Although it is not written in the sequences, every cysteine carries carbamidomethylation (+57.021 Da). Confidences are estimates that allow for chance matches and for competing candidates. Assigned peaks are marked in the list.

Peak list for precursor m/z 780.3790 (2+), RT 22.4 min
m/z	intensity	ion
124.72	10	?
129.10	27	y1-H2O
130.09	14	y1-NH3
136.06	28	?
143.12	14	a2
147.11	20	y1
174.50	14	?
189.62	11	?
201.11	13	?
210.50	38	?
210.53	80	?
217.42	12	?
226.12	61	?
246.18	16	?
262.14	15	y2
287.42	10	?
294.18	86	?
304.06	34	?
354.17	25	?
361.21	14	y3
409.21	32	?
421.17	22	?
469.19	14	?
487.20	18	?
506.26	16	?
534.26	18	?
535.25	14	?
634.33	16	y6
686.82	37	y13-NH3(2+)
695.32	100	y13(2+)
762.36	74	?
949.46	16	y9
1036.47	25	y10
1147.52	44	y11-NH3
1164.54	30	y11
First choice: GIPQQSAEDSSVVDK
Confidence: near certain
Mods: none
Elemental formula: C64H106N18O27
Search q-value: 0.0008
Residues the ladder does not order: G1-I2, P3-Q4, A7-D9, S10-V12

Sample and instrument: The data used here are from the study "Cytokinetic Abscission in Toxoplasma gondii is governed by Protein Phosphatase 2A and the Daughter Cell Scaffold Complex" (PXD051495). The sample material stems from Toxoplasma gondii. The enzyme used for digestion was trypsin. The peptides were measured on Q Exactive HF.